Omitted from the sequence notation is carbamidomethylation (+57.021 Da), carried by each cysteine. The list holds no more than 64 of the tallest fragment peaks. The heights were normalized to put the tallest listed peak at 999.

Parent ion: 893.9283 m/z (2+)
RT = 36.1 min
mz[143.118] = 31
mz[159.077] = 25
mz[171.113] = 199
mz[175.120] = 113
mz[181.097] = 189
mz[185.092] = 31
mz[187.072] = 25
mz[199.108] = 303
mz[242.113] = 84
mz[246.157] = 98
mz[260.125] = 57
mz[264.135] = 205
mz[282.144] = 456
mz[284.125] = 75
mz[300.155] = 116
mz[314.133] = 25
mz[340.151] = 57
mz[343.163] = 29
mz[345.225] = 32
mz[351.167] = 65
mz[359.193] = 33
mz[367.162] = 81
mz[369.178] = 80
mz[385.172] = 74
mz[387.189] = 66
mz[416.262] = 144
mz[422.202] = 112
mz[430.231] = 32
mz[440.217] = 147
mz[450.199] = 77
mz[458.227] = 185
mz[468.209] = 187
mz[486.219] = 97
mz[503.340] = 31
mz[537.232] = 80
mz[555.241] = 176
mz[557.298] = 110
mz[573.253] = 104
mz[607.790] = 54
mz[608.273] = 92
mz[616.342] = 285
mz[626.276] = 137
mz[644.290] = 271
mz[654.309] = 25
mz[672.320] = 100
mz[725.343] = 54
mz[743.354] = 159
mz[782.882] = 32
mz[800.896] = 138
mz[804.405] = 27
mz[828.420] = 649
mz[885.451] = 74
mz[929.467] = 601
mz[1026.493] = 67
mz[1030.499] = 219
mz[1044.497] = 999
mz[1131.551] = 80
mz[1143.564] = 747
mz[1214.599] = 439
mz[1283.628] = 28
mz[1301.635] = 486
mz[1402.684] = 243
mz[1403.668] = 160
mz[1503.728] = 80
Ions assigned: 175.120 -> y1; 246.157 -> y2; 345.225 -> y3; 416.262 -> y4; 616.342 -> y6; 828.420 -> y8; 929.467 -> y9; 1044.497 -> y10; 1143.564 -> y11; 1214.599 -> y12; 1301.635 -> y13; 1402.684 -> y14; 1503.728 -> y15; 800.896 -> y16 2+; 187.072 -> b2; 284.125 -> b3; 385.172 -> b4; 486.219 -> b5; 573.253 -> b6; 644.290 -> b7; 743.354 -> b8; 1026.493 -> y10-H2O; 1283.628 -> y13-H2O; 367.162 -> b4-H2O; 468.209 -> b5-H2O; 555.241 -> b6-H2O; 626.276 -> b7-H2O; 725.343 -> b8-H2O; 159.077 -> a2; 458.227 -> a5; 143.118 -> internal AV-CO; 171.113 -> internal AV; 181.097 -> internal PT-H2O; 199.108 -> internal PT; 242.113 -> internal TSA-H2O; 260.125 -> internal TSA; 282.144 -> internal PTT-H2O; 300.155 -> internal PTT; 314.133 -> internal DPT; 359.193 -> internal TSAV; 387.189 -> internal PTTS; 557.298 -> internal PTTSAV
Match: ADPTTSAVDTPDAEAVAR, probability 0.99
PTMs: none
Formula: C73H119N21O31
Share of listed intensity explained: 82%
Bond coverage: 14 of 17
Species: Myxococcus xanthus
Measured neutral mass: 1785.842 Da
Residues the ladder does not order: A1-D2, P11-D12, A13-E14

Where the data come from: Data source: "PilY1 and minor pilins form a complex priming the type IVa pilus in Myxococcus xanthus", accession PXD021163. The sample material stems from Myxococcus xanthus DK 1622. Recorded for this sample: strain: DK1622 derivative. Digestion protease: trypsin. MS used: Q Exactive.